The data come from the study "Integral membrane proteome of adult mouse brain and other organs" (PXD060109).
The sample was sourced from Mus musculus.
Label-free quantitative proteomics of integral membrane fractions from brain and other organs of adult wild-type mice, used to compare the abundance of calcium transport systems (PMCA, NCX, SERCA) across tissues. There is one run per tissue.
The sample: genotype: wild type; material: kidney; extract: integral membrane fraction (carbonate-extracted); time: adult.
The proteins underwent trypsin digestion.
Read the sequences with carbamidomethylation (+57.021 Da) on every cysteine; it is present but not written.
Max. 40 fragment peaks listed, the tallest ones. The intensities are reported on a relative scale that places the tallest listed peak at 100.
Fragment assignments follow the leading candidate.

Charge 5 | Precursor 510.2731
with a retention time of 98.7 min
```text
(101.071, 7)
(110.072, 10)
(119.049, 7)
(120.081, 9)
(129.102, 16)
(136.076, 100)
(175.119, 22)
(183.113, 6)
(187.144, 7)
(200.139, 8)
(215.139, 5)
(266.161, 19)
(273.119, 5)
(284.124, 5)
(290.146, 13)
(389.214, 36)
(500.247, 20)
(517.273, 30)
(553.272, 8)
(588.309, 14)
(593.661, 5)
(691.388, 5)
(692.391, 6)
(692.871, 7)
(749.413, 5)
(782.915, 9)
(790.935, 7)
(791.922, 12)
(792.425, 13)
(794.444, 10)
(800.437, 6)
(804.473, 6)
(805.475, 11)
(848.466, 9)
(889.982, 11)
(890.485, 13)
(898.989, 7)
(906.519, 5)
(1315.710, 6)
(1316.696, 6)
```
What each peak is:
101.071: imm(Q)
110.072: imm(H)
120.081: imm(F)
136.076: imm(Y)
175.119: y1+
187.144: int. TL-CO
215.139: int. TL
266.161: int. HK
273.119: y2-NH3+
290.146: y2+
389.214: y3+
500.247: y4-NH3+
517.273: y4+
588.309: y5+
782.915: b13-H2O++
791.922: b13++
792.425: b13++ 13C
848.466: b14++
889.982: b15-H2O++
890.485: b15-H2O++ 13C
898.989: b15++
Peptide call: TPHKPFLLFRDETLTYAQVDR
Reliability: 0.90
Formula: C117H179N31O33
Calculated monoisotopic mass: 2546.3282 Da
Precursor error: +0.4 ppm
Matched intensity: 74%
Cleavages seen: 8 of 20
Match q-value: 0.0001
Taxon: Mus musculus
Observed mass: 2546.329 Da